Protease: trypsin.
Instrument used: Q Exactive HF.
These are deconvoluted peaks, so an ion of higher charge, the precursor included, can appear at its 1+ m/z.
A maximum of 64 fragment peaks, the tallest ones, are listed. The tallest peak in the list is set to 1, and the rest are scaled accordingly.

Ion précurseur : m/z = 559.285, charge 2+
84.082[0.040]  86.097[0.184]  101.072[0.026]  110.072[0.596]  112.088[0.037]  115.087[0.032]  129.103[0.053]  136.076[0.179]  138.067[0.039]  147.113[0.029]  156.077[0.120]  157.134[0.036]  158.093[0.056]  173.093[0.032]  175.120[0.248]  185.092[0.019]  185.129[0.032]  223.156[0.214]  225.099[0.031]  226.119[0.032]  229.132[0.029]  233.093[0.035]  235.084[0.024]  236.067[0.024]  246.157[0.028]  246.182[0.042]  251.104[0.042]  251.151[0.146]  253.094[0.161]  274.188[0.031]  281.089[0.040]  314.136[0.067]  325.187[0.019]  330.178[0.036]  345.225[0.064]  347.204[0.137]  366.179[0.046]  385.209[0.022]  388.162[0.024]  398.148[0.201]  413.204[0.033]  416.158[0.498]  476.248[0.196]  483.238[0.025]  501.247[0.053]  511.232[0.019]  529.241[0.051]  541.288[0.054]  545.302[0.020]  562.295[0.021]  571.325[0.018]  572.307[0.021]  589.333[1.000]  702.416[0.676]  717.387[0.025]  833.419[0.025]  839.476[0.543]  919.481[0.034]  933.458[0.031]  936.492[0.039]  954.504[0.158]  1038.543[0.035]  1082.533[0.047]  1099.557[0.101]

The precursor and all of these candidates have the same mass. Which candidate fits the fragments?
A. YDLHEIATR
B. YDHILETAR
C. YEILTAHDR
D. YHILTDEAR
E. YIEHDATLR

Chosen: B (YDHILETAR).

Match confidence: confident, 99%
Peaks accounted for:
* 589.333 = y5
* 702.416 = y6
* 110.072 = imm(H)
* 839.476 = y7
* 416.158 = b3
* 175.120 = y1
* 223.156 = int(HI-28)
* 398.148 = b3-18
* 476.248 = y4
* 86.097 = imm(L/I)
* 136.076 = imm(Y)
* 253.094 = int(DH)
* 954.504 = y8
* 251.151 = int(HI)
* 347.204 = y3
* 158.093 = y1-17
* 501.247 = a4
* 529.241 = b4
* 366.179 = int(DHI)
* 251.104 = a2
* 936.492 = y8-18
* 112.088 = imm(R-17)
* 330.178 = y3-17
* 173.093 = int(TA)
* 225.099 = int(DH-28)
* 229.132 = y2-17
* 246.157 = y2
* 388.162 = a3
* 572.307 = y5-17
* 511.232 = b4-18
* 571.325 = y5-18